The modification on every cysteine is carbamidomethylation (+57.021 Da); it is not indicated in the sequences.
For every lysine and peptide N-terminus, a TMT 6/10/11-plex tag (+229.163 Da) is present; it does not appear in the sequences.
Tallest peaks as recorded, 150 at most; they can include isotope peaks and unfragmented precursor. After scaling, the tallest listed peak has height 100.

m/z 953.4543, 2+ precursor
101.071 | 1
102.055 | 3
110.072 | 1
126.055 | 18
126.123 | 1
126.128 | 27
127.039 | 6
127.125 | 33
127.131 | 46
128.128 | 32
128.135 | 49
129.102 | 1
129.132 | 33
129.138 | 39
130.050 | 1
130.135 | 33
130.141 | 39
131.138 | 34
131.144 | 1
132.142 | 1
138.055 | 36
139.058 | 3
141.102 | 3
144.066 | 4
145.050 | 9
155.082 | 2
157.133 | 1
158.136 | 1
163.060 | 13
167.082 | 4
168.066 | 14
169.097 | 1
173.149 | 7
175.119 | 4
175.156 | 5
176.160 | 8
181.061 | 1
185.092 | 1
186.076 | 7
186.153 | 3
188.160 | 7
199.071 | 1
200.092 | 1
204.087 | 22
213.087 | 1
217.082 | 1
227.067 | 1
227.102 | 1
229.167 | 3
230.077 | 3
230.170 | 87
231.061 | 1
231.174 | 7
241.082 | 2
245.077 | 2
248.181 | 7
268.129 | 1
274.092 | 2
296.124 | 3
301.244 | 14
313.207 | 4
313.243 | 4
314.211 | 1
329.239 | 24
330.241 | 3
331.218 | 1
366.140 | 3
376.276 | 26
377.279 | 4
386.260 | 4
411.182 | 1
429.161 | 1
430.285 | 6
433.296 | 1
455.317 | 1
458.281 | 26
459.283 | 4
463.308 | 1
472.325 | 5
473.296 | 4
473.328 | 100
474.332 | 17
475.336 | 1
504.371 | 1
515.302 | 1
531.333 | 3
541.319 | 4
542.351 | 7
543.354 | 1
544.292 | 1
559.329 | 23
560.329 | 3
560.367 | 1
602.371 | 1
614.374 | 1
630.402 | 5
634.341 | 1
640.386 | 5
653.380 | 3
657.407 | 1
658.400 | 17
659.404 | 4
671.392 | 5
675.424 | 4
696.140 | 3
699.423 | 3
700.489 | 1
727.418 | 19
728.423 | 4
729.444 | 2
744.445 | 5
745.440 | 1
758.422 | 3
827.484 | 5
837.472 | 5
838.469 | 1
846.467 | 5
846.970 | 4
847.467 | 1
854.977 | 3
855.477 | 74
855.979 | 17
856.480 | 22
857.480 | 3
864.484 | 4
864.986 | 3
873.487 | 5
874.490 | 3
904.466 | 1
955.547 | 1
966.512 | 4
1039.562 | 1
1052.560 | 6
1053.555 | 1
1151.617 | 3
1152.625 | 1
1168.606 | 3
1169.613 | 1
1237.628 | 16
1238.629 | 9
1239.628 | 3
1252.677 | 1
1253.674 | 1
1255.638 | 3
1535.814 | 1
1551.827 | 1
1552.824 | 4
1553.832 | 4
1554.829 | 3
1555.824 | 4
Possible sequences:
#1 VETVS[+79.9663]QPSES[+79.9663]PK | toss-up, 60%
#2 VETVSQPS[+79.9663]ES[+79.9663]PK | long shot, 35%
The site of the modification is ambiguous.
Source protein: Protein SCAF11 (SCAF11, Q99590)
Residues: 767-778
Interpreted peaks under the best match: {"101.071": "Imm-Q", "102.055": "Imm-E", "126.123": "tag reporter", "126.128": "tag reporter", "127.125": "tag reporter", "127.131": "tag reporter", "128.128": "tag reporter", "128.135": "tag reporter", "129.132": "tag reporter", "129.138": "tag reporter", "130.135": "tag reporter", "130.141": "tag reporter", "131.138": "tag reporter", "131.144": "tag reporter", "132.142": "tag reporter M+1", "167.082": "int PS-H2O", "185.092": "int PS", "199.071": "int SE-H2O", "217.082": "int SE", "230.170": "tag ion", "231.174": "tag ion M+1", "301.244": "a1", "329.239": "b1", "330.241": "b1 M+1", "376.276": "y1", "377.279": "y1 M+1", "430.285": "a2", "455.317": "y2-H2O", "458.281": "b2", "459.283": "b2 M+1", "473.328": "y2", "474.332": "y2 M+1", "475.336": "y2 M+2", "531.333": "a3", "541.319": "b3-H2O", "542.351": "y3-H3PO4", "543.354": "y3-H3PO4 M+1", "559.329": "b3", "560.329": "b3 M+1", "630.402": "a4", "640.386": "b4-H2O", "658.400": "b4", "659.404": "b4 M+1", "671.392": "y4-H3PO4", "727.418": "b5-H3PO4", "728.423": "b5-H3PO4 M+1", "758.422": "y5-H3PO4", "855.477": "b6-H3PO4", "856.480": "b6-H3PO4 M+1", "857.480": "b6-H3PO4 M+2", "904.466": "precursor-H3PO4 2+", "1039.562": "b8-H3PO4", "1168.606": "b9-H3PO4", "1169.613": "b9-H3PO4 M+1"}

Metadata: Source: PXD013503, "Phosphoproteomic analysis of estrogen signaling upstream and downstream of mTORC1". The sample comes from Homo sapiens. Cells digested with trypsin, TMT-labelled, phosphopeptide-enriched and fractionated; LC-MS/MS on a Q Exactive. Recorded for this sample: strain: MCF-7; material: cells; mixed conditions: estrogen; estrogen plus rapamycin. Instrument used: Q Exactive.